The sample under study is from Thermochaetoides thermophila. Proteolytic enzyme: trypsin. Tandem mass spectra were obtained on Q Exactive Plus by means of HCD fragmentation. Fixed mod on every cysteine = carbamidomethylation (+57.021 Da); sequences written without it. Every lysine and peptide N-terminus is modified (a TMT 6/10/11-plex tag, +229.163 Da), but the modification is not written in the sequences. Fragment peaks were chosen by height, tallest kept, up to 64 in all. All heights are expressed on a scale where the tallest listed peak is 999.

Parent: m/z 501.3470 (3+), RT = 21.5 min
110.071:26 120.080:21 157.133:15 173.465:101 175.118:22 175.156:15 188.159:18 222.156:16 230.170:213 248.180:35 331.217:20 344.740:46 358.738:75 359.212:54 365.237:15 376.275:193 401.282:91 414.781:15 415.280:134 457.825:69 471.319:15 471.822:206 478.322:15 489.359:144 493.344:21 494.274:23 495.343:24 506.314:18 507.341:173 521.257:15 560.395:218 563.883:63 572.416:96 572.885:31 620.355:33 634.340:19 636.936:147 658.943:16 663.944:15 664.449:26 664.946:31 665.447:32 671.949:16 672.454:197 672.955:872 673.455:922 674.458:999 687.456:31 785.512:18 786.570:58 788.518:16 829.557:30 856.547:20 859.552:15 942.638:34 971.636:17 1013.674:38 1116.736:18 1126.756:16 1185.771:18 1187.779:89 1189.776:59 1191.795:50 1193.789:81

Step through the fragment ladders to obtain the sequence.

Neutral mass 1501.019 Da (precursor m/z 501.3470, 3+).

The y ions, taken from the C-terminus, build up from water plus a proton (19.018):
y1 376.275: +357.257 = K(+229.16)
y2 489.359: +113.084 = L/I
y3 560.395: +71.036 = A
y5 786.570: +226.175 = a mass that would fit L/I + L/I
Mass difference, last y ion to MH+: 715.46 = a gap that fits E + K(+229.16), after taking off the terminal +229.16 (order open)

b fragments, read from the N-terminus, starting with one proton (1.007):
b1 359.212: +358.205 = E with the terminal +229.16
b3 829.557: +470.345 = a gap that fits K(+229.16) + L/I (order open)
b4 942.638: +113.081 = L/I
b5 1013.674: +71.036 = A
b6 1126.756: +113.082 = L/I
The last b ion falls 357.26 short of MH+ minus water, which corresponds to K(+229.16)

b 359.212 plus y 786.570 differs from the neutral mass plus two protons by 357.25 = K(+229.16)
b 829.557 plus y 786.570 differs from the neutral mass plus two protons by 113.09 = L/I

The peptide EKLLALK is the match, with a theoretical mass of 1501.021 Da. The masses do not tell L from I, so that choice is not read from the ladders.

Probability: 99%
Explained peaks:
560.40 → y3
230.17 → whole tag
471.82 → b4++
376.28 → y1
507.34 → b5++
489.36 → y2
415.28 → b3++
572.42 → y6++
358.74 → b2++
563.88 → b6++
786.57 → y5
359.21 → b1
1013.67 → b5
942.64 → b4
829.56 → b3
495.34 → parent-H2O+++
331.22 → a1
1126.76 → b6